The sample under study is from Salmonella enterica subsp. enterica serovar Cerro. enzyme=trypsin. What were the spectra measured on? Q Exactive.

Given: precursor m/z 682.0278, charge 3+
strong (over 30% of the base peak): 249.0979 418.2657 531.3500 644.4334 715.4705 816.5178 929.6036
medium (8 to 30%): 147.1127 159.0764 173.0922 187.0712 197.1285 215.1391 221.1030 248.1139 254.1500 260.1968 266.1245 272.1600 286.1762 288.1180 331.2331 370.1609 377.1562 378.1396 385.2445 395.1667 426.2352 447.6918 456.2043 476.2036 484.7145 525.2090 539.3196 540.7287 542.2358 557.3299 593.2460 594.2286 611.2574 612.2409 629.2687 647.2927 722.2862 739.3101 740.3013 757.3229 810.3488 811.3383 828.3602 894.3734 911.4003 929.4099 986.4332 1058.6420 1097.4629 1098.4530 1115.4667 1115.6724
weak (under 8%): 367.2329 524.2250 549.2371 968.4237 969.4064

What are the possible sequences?
QHEFSQATGELTALLSAIK
ID confidence: almost certain

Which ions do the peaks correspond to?
- y1, 147.11
- TG internal, 159.08
- AT internal, 173.09
- GE internal, 187.07
- LT-H2O internal, 197.13
- LT internal, 215.14
- b2-H2O, 248.11
- b2-NH3, 249.10
- LSA-H2O internal, 254.15
- y2, 260.20
- b2, 266.12
- LSA internal, 272.16
- LTA internal, 286.18
- TGE internal, 288.12
- y3, 331.23
- b6-H2O++, 370.16
- b3-H2O, 377.16
- b3-NH3, 378.14
- ALLS internal, 385.24
- b3, 395.17
- y4, 418.27
- b8-H2O++, 456.20
- b9-H2O++, 484.71
- b4-H2O, 524.23
- b4-NH3, 525.21
- y5, 531.35
- b4, 542.24
- b10-H2O++, 549.24
- b5-H2O, 611.26
- b5-NH3, 612.24
- b5, 629.27
- y6, 644.43
- y7, 715.47
- b6-H2O, 739.31
- b6-NH3, 740.30
- b6, 757.32
- b7-H2O, 810.35
- b7-NH3, 811.34
- y8, 816.52
- b7, 828.36
- b8-H2O, 911.40
- b8, 929.41
- y9, 929.60
- b9-H2O, 968.42
- b9-NH3, 969.41
- b9, 986.43
- y10, 1058.64
- b10-H2O, 1097.46
- b10-NH3, 1098.45
- b10, 1115.47
- y11, 1115.67

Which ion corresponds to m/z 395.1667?
Assignment for m/z 395.1667: b3, i.e. the first 3 residues (QHE), charge 1+.

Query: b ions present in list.
b2, b3, b4, b5, b6, b7, b8, b9 and b10.

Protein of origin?
Fructose-1,6-bisphosphatase class 1 (fbp, Q8ZK67, Salmonella typhimurium), residues 12 to 30; it is shared, with other genes numbering 3.

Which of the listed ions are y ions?
y1, y2, y3, y4, y5, y6, y7, y8, y9, y10 and y11.